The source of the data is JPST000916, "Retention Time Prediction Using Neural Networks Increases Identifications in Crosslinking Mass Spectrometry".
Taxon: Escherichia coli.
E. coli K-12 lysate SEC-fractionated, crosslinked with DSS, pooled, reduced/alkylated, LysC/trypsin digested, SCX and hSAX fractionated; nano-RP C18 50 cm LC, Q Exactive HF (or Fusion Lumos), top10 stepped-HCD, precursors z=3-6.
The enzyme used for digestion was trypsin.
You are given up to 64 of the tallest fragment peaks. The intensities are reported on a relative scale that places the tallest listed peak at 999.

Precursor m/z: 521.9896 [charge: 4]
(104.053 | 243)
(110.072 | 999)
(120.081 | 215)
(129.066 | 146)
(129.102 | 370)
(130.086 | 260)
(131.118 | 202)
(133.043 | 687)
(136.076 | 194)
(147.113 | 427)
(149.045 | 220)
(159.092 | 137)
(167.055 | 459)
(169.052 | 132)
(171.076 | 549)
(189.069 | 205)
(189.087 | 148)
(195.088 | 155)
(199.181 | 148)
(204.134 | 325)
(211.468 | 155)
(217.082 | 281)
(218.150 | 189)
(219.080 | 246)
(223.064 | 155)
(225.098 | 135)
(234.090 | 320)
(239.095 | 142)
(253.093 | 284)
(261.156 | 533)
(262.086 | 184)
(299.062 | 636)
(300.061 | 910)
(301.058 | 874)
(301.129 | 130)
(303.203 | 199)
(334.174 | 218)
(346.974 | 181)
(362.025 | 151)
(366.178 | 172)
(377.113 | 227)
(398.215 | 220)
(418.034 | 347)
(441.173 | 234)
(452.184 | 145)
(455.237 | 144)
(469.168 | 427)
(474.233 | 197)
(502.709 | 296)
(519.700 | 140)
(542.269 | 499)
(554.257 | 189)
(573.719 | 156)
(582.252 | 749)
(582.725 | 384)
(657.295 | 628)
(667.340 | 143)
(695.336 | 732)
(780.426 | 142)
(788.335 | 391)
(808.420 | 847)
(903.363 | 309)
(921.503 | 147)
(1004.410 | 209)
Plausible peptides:
- TDDHLLLLC(+57.02)TDMDSGHGGK [near certain]
PTMs: carbamidomethylation on C9 | Molecular formula: C85H137N25O32S2 | Precursor error: -0.5 ppm | Bond coverage: 16 of 18 | Protein: Protease 2 (ptrB, P24555) | Species: Escherichia coli | Residues whose order the peaks leave open: T1-D2, D3-H4
Matched peaks: 110.072 is imm. H, 808.420 is b7, 582.252 is b5, 695.336 is b6, 133.043 is imm. C(cam), 657.295 is y7, 261.156 is y3, 542.269 is y6, 147.113 is y1, 469.168 is b4, 788.335 is y8, 582.725 is y11++, 129.102 is y1-H2O, 204.134 is y2, 234.090 is internal C(+57.02)T-CO, 903.363 is y9, 502.709 is y10++, 253.093 is internal DH, 217.082 is b2, 130.086 is y1-NH3, 104.053 is imm. M, 441.173 is a4, 377.113 is internal C(+57.02)TD, 398.215 is y4, 1004.410 is y10, 554.257 is a5, 262.086 is internal C(+57.02)T, 366.178 is internal DHL, 573.719 is y11-H2O++, 195.088 is internal GH, 189.087 is a2, 921.503 is b8, 452.184 is y9++, 455.237 is y5, 667.340 is a6, 780.426 is a7, 225.098 is internal DH-CO